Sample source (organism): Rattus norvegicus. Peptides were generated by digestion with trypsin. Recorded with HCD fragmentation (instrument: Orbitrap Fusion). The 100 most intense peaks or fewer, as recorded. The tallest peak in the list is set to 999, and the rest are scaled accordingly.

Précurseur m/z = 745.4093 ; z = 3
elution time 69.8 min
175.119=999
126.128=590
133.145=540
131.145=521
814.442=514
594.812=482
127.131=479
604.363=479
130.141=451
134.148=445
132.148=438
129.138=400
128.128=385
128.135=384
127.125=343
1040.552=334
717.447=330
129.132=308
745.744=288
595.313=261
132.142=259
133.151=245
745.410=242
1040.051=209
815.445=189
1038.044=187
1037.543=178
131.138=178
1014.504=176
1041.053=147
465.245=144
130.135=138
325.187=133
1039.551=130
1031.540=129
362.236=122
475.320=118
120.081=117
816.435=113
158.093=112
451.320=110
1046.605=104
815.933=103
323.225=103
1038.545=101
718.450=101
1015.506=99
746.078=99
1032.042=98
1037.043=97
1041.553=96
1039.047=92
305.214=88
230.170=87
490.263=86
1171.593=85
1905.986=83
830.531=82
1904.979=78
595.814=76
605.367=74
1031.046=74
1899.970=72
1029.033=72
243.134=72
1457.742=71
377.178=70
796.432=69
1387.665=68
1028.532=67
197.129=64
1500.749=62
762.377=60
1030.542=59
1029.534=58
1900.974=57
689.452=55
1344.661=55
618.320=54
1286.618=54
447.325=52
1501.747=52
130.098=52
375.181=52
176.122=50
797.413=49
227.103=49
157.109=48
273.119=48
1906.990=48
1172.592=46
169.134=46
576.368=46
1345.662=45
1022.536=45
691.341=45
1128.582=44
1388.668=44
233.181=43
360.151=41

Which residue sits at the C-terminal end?
R = arginine.

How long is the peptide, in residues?
It has 17 residues.

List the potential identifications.
1. (tmtpro)-GLEILTDMSRPVQLSDR - 0.99

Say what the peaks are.
126.128 reporter ion; 127.125 reporter ion; 127.131 reporter ion; 128.128 reporter ion; 128.135 reporter ion; 129.132 reporter ion; 129.138 reporter ion; 130.135 reporter ion; 130.141 reporter ion; 131.138 reporter ion; 131.145 reporter ion; 132.142 reporter ion; 132.148 reporter ion; 133.145 reporter ion; 133.151 reporter ion; 134.148 reporter ion; 157.109 y1-H2O; 158.093 y1-NH3; 169.134 int. PV-CO; 175.119 y1; 176.122 y1 isotope; 197.129 int. PV; 243.134 int. LE; 273.119 y2-NH3; 305.214 tag ion; 325.187 int. PVQ; 360.151 y3-NH3; 362.236 b1; 375.181 int. MSR; 377.178 y3; 447.325 a2; 475.320 b2; 490.263 y4; 576.368 a3; 594.812 y10++; 595.313 y10++ isotope; 595.814 y10++ 2nd isotope; 604.363 b3; 605.367 b3 isotope; 618.320 y5; 689.452 a4; 717.447 b4; 718.450 b4 isotope; 745.410 precursor+++; 745.744 precursor+++ isotope; 746.078 precursor+++ 2nd isotope; 796.432 y7-H2O; 797.413 y7-NH3; 814.442 y7; 815.445 y7 isotope; 815.933 y14++; 816.435 y14++ isotope; 830.531 b5; 1040.552 y9-NH3; 1041.553 y9-NH3 isotope; 1046.605 b7; 1171.593 y10-NH3; 1172.592 y10-NH3 isotope; 1286.618 y11-NH3; 1387.665 y12-NH3; 1388.668 y12-NH3 isotope; 1500.749 y13-NH3; 1501.747 y13-NH3 isotope

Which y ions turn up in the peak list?
y1, y3, y4, y5, y7, y10 and y14.